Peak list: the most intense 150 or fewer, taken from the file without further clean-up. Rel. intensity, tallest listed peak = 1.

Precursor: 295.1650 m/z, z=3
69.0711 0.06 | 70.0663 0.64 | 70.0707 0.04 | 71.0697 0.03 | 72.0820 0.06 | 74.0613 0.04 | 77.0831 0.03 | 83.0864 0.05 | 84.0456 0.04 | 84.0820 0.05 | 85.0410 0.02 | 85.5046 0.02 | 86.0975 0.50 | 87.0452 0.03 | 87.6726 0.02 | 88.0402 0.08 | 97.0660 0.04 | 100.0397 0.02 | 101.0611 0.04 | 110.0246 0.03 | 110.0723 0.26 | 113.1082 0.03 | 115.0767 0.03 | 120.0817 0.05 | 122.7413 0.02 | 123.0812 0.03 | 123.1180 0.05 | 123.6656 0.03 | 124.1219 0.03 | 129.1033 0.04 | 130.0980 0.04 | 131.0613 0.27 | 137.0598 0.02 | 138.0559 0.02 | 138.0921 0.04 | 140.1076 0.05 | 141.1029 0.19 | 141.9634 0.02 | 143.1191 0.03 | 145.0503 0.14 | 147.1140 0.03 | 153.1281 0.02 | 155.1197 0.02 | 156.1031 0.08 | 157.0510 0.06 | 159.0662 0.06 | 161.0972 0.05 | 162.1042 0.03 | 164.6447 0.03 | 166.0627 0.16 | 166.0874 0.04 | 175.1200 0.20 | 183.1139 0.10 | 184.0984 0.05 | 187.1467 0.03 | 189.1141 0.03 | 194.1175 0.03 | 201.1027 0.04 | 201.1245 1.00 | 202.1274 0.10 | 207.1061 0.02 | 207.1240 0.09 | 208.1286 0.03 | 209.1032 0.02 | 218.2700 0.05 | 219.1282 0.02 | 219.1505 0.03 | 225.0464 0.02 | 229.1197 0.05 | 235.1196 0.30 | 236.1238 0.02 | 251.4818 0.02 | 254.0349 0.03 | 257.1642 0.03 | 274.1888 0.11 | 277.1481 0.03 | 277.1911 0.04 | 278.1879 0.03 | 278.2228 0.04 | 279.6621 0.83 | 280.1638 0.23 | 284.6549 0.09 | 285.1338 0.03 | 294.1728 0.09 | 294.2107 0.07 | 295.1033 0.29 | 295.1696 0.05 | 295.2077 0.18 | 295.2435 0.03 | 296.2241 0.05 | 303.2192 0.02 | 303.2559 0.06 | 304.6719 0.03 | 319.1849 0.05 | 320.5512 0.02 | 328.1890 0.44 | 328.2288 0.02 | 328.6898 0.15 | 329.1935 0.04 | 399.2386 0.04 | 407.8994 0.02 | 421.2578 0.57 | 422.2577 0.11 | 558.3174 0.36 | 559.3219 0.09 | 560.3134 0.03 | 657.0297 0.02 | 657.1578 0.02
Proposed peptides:
1. DLPHFVR, probability 95%
Modified residues: none; Calculated monoisotopic mass: 882.4712 Da; Precursor error: +2.2 ppm; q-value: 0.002; From protein: Polyribonucleotide 5'-hydroxyl-kinase Clp1 (CLP1, Q92989); Position in protein: 269-275; Species: Homo sapiens; Order taken from the database: D1-L2
Ions assigned: 175.1200 y1+, 274.1888 y2+, 421.2578 y3+, 558.3174 y4+, 279.6621 y4++, 328.1890 y5++, 219.1282 y5+++, 229.1197 b2+, 257.1642 y2-NH3+, 88.0402 a1+, 201.1245 a2+, 207.1240 int PH-CO, 235.1196 int PH, 285.1338 int HF, 70.0663 imm P, 72.0820 imm V, 86.0975 imm L/I, 110.0723 imm H, 120.0817 imm F, 71.0697 imm P 13C, 202.1274 a2+ 13C, 208.1286 int PH-CO 13C, 236.1238 int PH 13C, 280.1638 y4++ 13C, 328.6898 y5++ 13C, 329.1935 y5++ 13C2, 422.2577 y3+ 13C, 559.3219 y4+ 13C

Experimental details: The biological source of the sample is Homo sapiens. Recorded for this sample: strain: U2OS; material: cells (histone gel bands from total extract). Cleaved with trypsin. Spectra were acquired by HCD fragmentation; the instrument was Q Exactive HF.